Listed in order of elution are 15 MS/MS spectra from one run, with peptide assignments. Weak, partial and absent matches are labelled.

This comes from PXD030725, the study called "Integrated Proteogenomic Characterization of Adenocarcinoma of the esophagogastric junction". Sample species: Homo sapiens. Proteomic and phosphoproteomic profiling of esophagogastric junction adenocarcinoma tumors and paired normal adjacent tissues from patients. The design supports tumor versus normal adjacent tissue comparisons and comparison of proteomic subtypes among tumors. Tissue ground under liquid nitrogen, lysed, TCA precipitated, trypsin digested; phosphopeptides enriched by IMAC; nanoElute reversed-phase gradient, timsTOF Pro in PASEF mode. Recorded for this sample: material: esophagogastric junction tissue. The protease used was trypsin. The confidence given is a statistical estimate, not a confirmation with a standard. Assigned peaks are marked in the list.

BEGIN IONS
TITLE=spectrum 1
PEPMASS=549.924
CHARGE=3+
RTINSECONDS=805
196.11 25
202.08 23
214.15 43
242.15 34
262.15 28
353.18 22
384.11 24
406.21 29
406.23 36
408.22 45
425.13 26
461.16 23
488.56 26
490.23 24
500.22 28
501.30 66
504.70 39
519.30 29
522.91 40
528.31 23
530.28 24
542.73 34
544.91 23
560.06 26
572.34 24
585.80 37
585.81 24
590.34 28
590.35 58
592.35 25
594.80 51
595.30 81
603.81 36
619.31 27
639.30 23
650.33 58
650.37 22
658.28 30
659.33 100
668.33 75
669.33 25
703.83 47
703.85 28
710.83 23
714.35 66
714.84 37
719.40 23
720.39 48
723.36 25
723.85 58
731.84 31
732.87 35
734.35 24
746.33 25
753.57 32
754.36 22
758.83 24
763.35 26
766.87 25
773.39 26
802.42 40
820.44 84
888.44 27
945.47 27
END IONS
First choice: none found

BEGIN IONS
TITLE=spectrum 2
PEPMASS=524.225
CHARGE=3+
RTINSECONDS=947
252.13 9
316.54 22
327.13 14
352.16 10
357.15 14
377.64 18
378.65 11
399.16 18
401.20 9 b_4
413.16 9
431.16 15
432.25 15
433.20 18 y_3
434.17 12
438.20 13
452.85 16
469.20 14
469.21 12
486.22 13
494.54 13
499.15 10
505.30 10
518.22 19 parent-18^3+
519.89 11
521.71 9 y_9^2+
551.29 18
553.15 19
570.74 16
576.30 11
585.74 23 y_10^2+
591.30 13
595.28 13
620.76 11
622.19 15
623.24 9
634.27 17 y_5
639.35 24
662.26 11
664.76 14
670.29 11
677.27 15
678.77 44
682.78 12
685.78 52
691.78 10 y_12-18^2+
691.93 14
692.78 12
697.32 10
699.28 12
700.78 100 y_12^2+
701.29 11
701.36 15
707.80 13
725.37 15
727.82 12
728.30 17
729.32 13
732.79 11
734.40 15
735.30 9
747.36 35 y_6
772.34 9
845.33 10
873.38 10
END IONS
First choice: AVTEQGAELSNEER, carrying a potassium ion in place of a proton (+37.956 Da) at an undetermined site, probability 0.40; else something unlisted, probability 0.60

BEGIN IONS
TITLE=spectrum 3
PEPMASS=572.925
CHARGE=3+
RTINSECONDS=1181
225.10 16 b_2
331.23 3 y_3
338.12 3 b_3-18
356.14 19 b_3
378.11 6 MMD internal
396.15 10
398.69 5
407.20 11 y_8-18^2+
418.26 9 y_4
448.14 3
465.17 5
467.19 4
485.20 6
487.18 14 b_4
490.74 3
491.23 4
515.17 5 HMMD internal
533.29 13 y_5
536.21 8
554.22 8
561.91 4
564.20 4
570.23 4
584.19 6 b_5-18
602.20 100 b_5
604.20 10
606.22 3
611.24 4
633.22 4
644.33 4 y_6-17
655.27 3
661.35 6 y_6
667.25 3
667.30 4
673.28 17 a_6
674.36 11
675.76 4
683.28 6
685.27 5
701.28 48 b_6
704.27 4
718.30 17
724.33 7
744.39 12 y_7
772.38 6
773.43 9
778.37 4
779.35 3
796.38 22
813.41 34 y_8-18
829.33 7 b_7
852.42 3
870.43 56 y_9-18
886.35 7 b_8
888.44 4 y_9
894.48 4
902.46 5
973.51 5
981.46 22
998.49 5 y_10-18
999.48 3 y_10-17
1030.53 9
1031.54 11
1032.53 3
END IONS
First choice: SHMMDVQGST(-h2o)QDSAIK, probability 0.85; else something unlisted, probability 0.15
Share of listed intensity explained: 61%; Protein: Protein disulfide-isomerase A4 (PDIA4, P13667); Residues whose order the peaks leave open: S1-H2, A14-K16

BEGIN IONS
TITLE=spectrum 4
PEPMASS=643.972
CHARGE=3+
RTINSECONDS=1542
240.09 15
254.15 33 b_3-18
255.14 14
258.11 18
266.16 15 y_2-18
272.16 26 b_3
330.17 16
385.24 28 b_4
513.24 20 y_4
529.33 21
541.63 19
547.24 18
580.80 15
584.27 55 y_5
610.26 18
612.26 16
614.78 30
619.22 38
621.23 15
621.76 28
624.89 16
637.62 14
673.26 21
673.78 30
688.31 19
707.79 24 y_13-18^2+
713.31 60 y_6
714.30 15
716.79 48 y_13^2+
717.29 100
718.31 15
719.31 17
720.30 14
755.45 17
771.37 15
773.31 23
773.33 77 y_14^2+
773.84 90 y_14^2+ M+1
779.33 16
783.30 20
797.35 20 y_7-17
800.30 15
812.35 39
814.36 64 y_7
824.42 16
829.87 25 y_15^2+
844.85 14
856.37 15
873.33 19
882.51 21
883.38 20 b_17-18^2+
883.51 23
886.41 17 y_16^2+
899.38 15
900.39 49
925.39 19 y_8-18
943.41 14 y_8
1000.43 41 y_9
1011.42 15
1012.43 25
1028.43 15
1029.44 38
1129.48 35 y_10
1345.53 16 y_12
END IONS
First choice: GTILISSEEGETEANN(deam)HK, probability 0.50; else GTILISSEEGETEAN(deam)NHK, probability 0.45
Protein: SUMO-activating enzyme subunit 2 (UBA2, Q9UBT2)

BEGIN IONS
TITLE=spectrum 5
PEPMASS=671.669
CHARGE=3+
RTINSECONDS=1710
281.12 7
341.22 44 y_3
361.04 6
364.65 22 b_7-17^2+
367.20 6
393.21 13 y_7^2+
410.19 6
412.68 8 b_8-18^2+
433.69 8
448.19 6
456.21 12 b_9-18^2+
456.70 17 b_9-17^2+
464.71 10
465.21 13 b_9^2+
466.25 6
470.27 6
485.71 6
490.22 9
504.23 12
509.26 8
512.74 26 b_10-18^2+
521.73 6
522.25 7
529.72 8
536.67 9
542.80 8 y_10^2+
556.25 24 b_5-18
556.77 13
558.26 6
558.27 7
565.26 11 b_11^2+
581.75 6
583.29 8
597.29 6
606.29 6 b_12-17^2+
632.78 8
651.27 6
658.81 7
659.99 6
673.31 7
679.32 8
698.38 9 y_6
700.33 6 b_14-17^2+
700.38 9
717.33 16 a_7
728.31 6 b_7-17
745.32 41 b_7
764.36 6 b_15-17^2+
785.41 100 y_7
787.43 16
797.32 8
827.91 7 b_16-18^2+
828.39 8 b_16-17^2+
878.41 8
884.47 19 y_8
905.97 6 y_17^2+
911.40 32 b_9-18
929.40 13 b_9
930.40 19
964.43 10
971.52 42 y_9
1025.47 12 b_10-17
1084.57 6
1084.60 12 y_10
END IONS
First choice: TTHSFGNPSISVSTQQPPK, probability 0.90
Share of listed intensity explained: 65%; Protein: Lipoma-preferred partner (LPP, Q93052); Residues whose order the peaks leave open: H3-N7, P8-S9, T14-Q16, P17-K19

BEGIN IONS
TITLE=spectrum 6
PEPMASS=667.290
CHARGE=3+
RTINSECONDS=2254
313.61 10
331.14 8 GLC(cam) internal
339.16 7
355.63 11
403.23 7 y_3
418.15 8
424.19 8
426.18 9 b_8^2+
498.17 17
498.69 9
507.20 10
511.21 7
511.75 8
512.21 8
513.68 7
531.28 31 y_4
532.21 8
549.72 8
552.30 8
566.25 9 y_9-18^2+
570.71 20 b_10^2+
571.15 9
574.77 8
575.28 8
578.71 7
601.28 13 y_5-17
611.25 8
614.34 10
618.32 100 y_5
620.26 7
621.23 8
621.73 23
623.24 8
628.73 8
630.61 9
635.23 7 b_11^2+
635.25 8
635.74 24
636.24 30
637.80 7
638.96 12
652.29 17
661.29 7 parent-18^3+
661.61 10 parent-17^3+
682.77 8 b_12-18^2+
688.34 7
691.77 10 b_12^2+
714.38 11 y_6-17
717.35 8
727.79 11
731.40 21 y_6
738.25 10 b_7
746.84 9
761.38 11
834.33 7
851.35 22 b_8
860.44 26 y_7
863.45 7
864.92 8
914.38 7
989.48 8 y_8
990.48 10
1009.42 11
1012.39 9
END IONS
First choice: NPC(cam)HN(deam)GGLC(cam)EEISQEVR, probability 0.70; else N(deam)PC(cam)HNGGLC(cam)EEISQEVR, probability 0.25
Protein: Lactadherin (MFGE8, Q08431)

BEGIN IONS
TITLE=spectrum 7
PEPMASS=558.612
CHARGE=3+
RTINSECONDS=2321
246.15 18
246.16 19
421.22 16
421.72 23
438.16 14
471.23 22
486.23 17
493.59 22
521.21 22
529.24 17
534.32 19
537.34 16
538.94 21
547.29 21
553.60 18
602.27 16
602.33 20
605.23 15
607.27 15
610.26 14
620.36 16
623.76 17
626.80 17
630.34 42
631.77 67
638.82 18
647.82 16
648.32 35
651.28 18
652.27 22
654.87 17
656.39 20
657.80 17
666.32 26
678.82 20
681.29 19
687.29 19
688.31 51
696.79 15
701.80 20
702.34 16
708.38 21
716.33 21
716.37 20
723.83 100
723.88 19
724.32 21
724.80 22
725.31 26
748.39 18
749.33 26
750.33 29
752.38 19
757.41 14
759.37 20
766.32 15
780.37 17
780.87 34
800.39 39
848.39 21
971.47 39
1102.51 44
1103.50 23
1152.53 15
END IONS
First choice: unknown

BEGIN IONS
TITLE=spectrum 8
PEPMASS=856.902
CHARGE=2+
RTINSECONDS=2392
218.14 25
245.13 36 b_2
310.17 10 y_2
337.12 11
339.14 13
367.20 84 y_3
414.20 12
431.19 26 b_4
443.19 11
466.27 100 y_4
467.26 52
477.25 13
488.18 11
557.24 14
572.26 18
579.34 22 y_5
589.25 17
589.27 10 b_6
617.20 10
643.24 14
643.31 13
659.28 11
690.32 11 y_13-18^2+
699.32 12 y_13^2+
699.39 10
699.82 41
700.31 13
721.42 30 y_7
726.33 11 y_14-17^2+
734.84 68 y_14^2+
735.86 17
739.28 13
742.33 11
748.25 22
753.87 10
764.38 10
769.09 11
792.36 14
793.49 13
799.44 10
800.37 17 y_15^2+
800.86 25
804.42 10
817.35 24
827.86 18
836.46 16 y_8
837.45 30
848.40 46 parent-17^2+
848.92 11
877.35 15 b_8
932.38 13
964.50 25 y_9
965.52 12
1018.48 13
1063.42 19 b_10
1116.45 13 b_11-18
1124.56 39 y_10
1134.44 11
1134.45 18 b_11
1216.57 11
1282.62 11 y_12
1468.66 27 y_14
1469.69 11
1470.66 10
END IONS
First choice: LMADGTC(cam)QDAAIVGYK, probability 0.99
Share of listed intensity explained: 51%; Protein: Profilin-1 (PFN1, P07737); Residues whose order the peaks leave open: G5-T6, Y15-K16

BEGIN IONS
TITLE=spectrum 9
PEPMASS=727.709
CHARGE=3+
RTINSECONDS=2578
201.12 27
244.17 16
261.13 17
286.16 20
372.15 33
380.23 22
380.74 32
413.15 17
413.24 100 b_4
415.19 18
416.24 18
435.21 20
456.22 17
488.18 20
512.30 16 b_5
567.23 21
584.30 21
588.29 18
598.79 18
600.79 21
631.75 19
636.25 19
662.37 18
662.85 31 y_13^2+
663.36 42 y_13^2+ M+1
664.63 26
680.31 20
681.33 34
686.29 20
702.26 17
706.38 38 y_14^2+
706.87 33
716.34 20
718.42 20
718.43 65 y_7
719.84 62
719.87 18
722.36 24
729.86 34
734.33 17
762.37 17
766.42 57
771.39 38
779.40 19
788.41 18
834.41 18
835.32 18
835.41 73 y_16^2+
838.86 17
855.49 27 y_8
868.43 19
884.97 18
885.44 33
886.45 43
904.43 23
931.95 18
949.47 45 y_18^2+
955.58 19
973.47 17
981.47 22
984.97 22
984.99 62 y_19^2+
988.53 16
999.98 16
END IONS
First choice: LVAEVEESPETAAHPGPIVVH, probability 0.90
Share of listed intensity explained: 29%; Protein: Tyrosine-protein phosphatase non-receptor type 7 (PTPN7, P35236); Residues whose order the peaks leave open: L1-V2, P9-A13, P15-H21

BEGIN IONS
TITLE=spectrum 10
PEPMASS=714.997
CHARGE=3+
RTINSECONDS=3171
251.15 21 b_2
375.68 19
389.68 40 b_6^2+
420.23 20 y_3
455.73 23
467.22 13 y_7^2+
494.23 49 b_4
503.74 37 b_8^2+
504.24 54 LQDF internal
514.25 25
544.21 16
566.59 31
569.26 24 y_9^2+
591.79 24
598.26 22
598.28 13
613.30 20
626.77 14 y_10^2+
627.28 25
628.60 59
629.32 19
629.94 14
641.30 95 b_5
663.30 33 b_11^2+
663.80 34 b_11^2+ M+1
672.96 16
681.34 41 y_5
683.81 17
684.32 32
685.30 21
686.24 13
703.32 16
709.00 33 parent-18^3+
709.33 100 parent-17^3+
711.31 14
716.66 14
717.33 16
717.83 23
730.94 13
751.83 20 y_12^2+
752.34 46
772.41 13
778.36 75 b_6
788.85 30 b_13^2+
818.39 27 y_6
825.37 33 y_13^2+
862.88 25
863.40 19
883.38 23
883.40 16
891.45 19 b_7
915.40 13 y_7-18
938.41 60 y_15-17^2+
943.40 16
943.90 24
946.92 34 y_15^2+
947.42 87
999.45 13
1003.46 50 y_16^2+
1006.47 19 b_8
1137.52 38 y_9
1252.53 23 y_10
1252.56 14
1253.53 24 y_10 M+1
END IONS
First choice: HLQDFHLN(deam)GFDHNFC(cam)LK, probability 0.99
Share of listed intensity explained: 57%; Protein: Galactose mutarotase (GALM, Q96C23); Residues whose order the peaks leave open: Q3-D4, G9-F10, C15-K17

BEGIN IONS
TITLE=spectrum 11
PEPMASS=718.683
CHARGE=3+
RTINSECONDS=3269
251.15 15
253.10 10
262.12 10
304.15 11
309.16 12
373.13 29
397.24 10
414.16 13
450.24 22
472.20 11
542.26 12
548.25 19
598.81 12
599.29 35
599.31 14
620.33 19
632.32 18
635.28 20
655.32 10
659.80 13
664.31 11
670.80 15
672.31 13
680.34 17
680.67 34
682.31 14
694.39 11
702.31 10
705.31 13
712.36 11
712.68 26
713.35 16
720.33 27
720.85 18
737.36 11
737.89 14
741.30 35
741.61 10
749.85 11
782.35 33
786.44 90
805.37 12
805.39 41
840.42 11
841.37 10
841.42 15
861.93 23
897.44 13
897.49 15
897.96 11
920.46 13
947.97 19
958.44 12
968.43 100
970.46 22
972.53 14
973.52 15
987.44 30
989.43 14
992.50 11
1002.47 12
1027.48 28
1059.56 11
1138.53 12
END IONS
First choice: no confident match

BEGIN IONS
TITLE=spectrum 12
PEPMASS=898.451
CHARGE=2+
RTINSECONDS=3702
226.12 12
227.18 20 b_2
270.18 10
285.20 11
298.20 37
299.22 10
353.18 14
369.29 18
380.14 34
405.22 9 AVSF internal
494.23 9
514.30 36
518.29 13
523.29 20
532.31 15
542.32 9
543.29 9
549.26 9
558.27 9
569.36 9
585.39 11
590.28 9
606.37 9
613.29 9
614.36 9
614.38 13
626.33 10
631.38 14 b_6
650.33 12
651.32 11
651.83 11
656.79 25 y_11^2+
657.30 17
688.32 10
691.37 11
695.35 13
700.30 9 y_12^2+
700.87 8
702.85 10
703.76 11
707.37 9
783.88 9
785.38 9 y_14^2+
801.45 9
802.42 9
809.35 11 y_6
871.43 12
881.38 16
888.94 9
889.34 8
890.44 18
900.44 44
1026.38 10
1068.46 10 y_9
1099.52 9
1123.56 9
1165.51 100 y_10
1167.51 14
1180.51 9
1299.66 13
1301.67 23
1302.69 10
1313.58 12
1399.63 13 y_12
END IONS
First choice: IIAVSFPSTAN(deam)EENFR, probability 0.35; else IIAVSFPSTANEEN(deam)FR, probability 0.10; else something unlisted, probability 0.55

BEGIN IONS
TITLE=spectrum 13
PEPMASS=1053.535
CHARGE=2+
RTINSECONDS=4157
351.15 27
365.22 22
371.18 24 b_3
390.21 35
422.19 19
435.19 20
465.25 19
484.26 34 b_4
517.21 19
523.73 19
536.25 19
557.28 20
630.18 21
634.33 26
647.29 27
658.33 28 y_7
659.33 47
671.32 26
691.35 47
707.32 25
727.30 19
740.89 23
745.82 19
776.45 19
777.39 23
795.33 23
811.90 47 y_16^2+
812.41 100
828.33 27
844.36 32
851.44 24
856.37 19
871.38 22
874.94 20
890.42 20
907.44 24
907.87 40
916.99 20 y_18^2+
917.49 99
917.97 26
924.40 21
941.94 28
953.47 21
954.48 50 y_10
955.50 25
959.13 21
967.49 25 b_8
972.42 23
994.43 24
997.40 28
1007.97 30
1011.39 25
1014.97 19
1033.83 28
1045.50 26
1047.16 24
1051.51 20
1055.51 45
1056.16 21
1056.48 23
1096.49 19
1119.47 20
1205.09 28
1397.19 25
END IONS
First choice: LC(cam)PIPISWNAPQAPPGPGPH, probability 0.25; else something unlisted, probability 0.75

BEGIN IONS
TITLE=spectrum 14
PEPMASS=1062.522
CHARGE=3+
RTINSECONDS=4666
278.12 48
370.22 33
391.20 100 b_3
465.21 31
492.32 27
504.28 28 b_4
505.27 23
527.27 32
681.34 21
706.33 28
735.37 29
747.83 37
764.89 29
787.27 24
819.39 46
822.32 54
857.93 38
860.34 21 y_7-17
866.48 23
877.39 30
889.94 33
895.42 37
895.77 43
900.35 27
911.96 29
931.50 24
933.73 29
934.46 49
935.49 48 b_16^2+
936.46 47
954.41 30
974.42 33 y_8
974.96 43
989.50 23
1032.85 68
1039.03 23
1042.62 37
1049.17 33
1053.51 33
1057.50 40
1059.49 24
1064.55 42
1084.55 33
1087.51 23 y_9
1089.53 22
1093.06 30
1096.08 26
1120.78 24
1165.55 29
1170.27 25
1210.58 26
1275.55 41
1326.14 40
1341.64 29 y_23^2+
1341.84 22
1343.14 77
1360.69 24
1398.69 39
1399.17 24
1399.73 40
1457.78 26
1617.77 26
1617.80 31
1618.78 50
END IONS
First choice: YNILPEKEEFPFALGVQTLPQTC(cam)DEPK plus a sodium ion in place of a proton (+21.982 Da), site not determined, probability 0.30; else something unlisted, probability 0.70

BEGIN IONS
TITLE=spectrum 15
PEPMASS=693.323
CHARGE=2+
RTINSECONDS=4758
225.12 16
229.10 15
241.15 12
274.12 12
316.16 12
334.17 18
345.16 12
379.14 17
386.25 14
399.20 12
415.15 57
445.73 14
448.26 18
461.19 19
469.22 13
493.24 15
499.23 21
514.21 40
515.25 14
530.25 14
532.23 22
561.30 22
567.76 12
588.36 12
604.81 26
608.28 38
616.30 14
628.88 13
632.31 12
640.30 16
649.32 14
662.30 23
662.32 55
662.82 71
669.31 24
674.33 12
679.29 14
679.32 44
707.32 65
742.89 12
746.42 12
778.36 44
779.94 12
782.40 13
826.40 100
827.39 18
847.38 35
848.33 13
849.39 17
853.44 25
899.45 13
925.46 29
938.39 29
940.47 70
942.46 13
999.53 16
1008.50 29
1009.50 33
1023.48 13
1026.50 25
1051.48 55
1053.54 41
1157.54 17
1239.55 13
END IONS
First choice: unassigned